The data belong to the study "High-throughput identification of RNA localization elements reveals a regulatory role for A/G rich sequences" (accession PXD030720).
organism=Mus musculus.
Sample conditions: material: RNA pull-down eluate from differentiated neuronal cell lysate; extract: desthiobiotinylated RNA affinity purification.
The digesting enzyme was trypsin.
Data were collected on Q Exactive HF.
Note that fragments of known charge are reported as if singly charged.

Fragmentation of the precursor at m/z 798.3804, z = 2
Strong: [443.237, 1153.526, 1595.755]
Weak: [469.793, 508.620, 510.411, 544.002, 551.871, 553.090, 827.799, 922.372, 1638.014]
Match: AGEVRPNGEGADPGGGR (60%); or another sequence or form (40%)
Observed mass: 1594.746 Da
Fragment matches: 1595.76 parent, 443.24 y5, 1153.53 b12